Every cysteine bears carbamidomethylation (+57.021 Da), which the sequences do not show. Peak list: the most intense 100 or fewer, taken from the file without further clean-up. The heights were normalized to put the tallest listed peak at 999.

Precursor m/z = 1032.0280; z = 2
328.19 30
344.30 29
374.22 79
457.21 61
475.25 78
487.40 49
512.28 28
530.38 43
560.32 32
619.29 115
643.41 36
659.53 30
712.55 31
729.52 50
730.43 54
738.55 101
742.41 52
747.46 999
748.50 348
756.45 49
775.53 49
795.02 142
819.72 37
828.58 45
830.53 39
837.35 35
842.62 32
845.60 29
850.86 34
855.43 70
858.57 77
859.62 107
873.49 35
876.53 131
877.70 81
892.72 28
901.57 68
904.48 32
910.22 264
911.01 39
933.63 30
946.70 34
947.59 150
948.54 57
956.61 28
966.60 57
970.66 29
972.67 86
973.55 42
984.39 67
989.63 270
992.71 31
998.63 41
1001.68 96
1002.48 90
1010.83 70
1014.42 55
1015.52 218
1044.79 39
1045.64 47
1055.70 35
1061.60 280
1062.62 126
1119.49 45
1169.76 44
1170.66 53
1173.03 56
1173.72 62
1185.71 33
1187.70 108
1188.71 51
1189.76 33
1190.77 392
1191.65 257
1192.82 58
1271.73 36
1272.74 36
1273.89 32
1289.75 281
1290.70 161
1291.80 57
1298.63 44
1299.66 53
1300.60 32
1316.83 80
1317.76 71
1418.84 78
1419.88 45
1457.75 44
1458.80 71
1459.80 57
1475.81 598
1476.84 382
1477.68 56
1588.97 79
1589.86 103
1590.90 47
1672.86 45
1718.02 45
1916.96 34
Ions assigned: y6 747.46; y13 1475.81; y10 1190.77; y13 iso1 1476.84; y6 iso1 748.50; y11 1289.75; y9 1061.60; y16^2 910.22; y10 iso1 1191.65; y11 iso1 1290.70; y8 947.59; y14^2 795.02; y7 876.53; y9 iso1 1062.62; b11 1187.70; y15^2 or y7-17 859.62; y13^2 738.55; y7 iso1 877.70; y3 374.22; y14 1588.97; b4 475.25; y12 1418.84; y7-18 858.57; y13-17 1458.80; b8-18 855.43; y10-17 1173.72; b4-18 457.21; y17^2 966.60; y8 iso1 948.54; y13-17 iso1 1459.80; b11-17 1170.66; b12-17 1299.66; b11 iso1 1188.71; b7-18 756.45; y4 487.40; b15-17 1672.86; y12 iso1 1419.88; y15 1718.02; b12-18 1298.63; y13-18 1457.75; y11-18 1271.73; b8 873.49; b17 1916.96; b12-17 iso1 1300.60; a5 560.32; b3-18 328.19
Candidate sequences:
1. MLTEIGEVENAEPYIRAK [very strong, 99%]
Modified residues: none
Theoretical neutral mass: 2062.0405 Da
Intensity explained: 68%
Bonds covered: 15 of 17
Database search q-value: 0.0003
Protein: Citrate synthase 2 (citZ, P39120)
Protein positions: 228-245
Species: Bacillus subtilis
Measured neutral mass: 2062.041 Da
Residues the ladder does not order: P13-Y14, R16-A17

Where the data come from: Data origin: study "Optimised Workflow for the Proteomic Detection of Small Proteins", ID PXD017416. In terms of species, the sample is from Bacillus subtilis subsp. subtilis str. 168. Sample conditions: strain: 168 trp+; material: cells; extract: Lys-C digest; method: LTQ Orbitrap Elite, CID. Fragmentation by CID. The fragment scans are low resolution (about ±0.5 m/z).